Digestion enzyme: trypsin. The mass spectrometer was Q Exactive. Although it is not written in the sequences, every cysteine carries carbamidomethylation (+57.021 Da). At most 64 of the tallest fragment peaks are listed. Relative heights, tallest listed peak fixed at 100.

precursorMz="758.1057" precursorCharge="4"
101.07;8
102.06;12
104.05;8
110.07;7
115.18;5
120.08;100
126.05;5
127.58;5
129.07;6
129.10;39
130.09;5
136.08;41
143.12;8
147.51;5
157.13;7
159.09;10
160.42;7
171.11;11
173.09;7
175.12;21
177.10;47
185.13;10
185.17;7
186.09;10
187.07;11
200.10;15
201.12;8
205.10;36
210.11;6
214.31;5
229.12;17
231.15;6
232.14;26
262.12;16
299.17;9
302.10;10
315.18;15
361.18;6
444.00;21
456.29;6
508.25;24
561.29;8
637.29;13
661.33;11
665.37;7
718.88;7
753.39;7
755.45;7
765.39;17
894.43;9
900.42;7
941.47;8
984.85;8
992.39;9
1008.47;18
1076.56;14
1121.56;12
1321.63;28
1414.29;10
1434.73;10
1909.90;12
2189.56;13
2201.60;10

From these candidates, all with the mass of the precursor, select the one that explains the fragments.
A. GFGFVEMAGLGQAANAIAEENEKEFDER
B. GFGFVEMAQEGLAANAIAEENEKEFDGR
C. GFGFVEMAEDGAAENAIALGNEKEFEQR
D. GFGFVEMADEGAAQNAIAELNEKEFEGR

D; GFGFVEMADEGAAQNAIAELNEKEFEGR. Ion types: b and y; matched: 5 for A, 6 for B, 5 for C and 16 for D.

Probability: 99%
Assignments: imm(Q) 101.07, imm(E) 102.06, imm(M) 104.05, imm(F) 120.08, internal-GA 129.07, internal-AI-CO 157.13, y1 175.12, a2 177.10, internal-AI 185.13, internal-NA 186.09, internal-AD 187.07, internal-AQ 200.10, internal-VE-CO 201.12, b2 205.10, internal-VE 229.12, y2 232.14, b3 262.12, internal-NAI 299.17, internal-DEG 302.10, y3 361.18, b5 508.25, y9^2 561.29, b6 637.29, y11^2 661.33, y13^2 753.39, y6 765.39, y7 894.43, y8 1008.47, y9 1121.56, y11 1321.63, y12 1434.73